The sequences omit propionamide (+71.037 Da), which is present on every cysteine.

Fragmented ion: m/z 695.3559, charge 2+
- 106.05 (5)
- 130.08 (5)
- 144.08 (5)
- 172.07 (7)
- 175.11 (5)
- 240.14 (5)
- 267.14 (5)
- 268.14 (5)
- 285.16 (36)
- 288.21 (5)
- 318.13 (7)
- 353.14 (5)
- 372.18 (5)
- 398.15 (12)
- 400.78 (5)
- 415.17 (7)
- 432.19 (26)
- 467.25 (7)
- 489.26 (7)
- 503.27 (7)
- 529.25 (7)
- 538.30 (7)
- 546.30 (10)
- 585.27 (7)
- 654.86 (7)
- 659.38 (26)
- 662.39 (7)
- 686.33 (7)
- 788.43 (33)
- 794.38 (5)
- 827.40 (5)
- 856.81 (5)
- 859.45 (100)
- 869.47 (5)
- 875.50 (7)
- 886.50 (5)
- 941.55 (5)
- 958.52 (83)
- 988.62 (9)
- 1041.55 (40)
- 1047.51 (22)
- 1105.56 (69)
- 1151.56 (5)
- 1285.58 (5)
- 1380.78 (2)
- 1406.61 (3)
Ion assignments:
288.21  y2+ +LR
546.30  y4+ +EE
659.38  y5+ +I
788.43  y6+ +E
859.45  y7+ +A
958.52  y8+ +V
1105.56  y9+ +M(ox)
172.07  b2+ +NG
285.16  b3+ +L
432.19  b4+ +M(ox)
529.25  y4-NH3+
267.14  b3-H2O+
415.17  b4-NH3+
538.30  b6-CH4SO+
585.27  b6-NH3+
827.40  b8-NH3+
372.18  internal EIE
Best match: NGLM(ox)VAEIEELR
Match confidence: 99%
Calculated monoisotopic mass: 1388.6970 Da
Precursor error: +0.2 ppm
Cleavages seen: 8 of 11
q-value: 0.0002
Precursor neutral mass: 1388.697 Da
Order taken from the database: N1-G2, L11-R12

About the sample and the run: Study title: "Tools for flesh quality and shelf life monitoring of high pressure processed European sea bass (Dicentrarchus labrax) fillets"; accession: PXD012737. Material from Dicentrarchus labrax was analysed. Sample details: run type: pooled QC. Enzyme: trypsin. Instrument of acquisition: TripleTOF 5600.